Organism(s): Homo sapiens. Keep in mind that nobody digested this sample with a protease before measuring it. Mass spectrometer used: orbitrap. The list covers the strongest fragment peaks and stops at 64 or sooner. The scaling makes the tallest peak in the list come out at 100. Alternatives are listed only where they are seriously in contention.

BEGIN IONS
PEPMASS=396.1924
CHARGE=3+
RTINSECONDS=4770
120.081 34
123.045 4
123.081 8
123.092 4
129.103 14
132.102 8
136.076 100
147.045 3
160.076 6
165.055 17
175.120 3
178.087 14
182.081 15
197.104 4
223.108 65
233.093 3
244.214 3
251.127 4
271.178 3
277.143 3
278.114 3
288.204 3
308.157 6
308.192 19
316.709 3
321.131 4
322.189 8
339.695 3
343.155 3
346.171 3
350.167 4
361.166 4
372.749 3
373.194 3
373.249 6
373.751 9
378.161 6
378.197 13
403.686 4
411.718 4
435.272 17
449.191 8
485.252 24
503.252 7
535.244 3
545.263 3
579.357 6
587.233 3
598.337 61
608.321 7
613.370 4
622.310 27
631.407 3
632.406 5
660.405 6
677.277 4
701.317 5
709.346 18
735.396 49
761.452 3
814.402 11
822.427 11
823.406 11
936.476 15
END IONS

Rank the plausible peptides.
SYNSHYFRI - 99%

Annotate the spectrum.
* 132.102 = y1
* 288.204 = y2
* 435.272 = y3
* 598.337 = y4
* 735.396 = y5
* 822.427 = y6
* 411.718 = y6^2+
* 936.476 = y7
* 271.178 = y2-17
* 233.093 = b2-18
* 223.108 = a2
* 278.114 = int YN
* 120.081 = imm. F
* 136.076 = imm. Y

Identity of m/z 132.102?
mz=132.102; ion=y1; description=the last residue (I), charge 1+

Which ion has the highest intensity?
Peak m/z 136.076 -> imm. Y: the immonium ion of tyrosine.

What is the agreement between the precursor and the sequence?
Calc. m/z 396.1928, error -1.1 ppm.